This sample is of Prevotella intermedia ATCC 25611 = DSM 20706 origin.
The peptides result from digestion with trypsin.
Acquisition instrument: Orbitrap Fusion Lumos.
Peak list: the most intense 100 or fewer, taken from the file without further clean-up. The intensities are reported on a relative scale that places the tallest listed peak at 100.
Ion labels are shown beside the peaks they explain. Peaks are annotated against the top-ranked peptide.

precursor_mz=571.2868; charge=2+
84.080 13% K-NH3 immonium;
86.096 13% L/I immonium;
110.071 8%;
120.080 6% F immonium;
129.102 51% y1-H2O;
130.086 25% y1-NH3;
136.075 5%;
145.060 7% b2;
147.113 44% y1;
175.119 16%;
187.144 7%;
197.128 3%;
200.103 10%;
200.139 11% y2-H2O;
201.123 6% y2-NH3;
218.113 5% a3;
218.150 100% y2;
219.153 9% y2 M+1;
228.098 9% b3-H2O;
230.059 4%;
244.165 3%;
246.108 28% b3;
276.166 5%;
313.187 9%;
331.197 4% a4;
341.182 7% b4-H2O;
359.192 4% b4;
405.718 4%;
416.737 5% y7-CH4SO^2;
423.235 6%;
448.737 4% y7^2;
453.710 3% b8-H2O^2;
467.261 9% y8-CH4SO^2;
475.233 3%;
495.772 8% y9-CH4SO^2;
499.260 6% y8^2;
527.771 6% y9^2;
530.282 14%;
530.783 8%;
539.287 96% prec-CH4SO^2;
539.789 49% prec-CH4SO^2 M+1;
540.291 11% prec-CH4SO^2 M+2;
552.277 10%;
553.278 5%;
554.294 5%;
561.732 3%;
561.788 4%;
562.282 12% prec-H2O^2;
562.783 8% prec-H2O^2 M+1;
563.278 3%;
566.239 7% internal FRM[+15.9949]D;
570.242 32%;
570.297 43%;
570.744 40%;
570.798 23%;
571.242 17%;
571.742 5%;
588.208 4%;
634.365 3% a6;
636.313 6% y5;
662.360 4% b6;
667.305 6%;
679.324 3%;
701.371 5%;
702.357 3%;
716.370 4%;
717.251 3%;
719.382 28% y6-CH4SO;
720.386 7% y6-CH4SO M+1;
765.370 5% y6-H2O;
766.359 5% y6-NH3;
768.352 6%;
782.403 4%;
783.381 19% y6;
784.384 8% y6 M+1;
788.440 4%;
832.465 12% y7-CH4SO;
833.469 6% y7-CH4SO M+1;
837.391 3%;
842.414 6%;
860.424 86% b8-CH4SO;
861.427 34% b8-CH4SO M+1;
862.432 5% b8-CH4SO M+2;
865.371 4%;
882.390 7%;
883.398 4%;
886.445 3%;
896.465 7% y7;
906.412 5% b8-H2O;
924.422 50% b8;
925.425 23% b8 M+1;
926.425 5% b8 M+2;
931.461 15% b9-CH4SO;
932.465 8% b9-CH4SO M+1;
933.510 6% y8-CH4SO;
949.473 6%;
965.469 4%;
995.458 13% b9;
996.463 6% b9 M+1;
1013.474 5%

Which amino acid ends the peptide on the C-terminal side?
K, that is, lysine.

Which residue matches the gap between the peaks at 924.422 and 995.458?
A residue mass of 71.037, that of alanine (A), matches the observed gap of 71.036.

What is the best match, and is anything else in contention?
SGTIFRM[+15.9949]DAK
Confidence in the match: almost certain, 99%

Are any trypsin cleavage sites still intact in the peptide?
1, on the C-terminal side of R6.

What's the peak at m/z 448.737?
m/z: 448.737 | Ion: y7^2 | Description: the last 7 residues (IFRMDAK), charge 2+

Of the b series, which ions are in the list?
b2, b3, b4, b6, b8 and b9.